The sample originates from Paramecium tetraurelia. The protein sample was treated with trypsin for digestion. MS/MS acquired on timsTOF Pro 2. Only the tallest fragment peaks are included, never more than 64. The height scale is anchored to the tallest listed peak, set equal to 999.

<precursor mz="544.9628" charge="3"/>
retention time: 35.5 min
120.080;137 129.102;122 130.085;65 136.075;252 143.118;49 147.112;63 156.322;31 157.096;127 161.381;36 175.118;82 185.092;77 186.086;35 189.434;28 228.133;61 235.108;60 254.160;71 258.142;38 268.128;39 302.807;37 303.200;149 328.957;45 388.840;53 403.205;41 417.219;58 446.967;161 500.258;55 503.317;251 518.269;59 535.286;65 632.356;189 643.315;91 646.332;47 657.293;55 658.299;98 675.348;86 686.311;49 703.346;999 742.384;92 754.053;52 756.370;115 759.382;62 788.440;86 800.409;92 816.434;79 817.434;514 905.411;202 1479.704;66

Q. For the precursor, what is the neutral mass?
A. Multiplying (m/z − 1.00728) by 3 gives a neutral mass of 1631.867 Da.

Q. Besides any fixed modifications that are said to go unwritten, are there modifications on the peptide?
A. No reportable modification.

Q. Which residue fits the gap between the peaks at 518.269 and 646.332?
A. Taking the difference yields 128.063, in agreement with glutamine (Q), residue mass 128.059.

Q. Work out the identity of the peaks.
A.
y1: 147.112
y3: 303.200
y5: 503.317
y6: 632.356
y8: 817.434
b2: 254.160
b3: 417.219
b4: 518.269
b5: 646.332
b6: 703.346
b7: 816.434
y1-H2O: 129.102
y1-NH3: 130.085
y8-NH3: 800.409
b4-H2O: 500.258
b6-NH3: 686.311
a6: 675.348
a7: 788.440
GV internal: 157.096
QG internal: 186.086
LN internal: 228.133
SIG internal: 258.142
imm. Y: 136.075

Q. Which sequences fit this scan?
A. RPYTQGLNAESIGVK, probability 0.99